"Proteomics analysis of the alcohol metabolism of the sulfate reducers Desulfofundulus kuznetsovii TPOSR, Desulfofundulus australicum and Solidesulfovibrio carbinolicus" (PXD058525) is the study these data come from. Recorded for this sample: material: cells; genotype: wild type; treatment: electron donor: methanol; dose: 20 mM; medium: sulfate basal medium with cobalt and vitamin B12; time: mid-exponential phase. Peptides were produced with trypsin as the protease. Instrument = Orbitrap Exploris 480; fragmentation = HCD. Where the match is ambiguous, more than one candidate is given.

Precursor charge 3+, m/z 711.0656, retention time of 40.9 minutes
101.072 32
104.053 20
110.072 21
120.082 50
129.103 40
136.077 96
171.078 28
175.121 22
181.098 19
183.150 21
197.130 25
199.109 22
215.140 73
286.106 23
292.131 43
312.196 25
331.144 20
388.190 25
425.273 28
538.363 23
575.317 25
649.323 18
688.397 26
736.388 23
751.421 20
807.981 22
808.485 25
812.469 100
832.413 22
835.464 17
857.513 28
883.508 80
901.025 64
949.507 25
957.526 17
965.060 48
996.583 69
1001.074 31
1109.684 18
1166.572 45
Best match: MAQSVLRPTVVNFLELTGR
Confidence: 0.99
Formula: C94H159N27O27S
Mass error: +6.1 ppm
Explained intensity: 32%
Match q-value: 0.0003
From protein: Potassium channel protein (C3Y92_11390, A0A4P6HNZ6)
Position in protein: 252-270
Observed mass: 2130.175 Da
Assignments: [(101.07, "Q immonium"), (104.05, "M immonium"), (120.08, "F immonium"), (175.12, "y1"), (331.14, "b3"), (575.32, "y5"), (688.40, "y6"), (751.42, "y13++"), (807.98, "y14++"), (808.49, "y14++ isotope"), (835.46, "y7"), (857.51, "y15++"), (901.03, "y16++"), (949.51, "y8"), (965.06, "y17++")]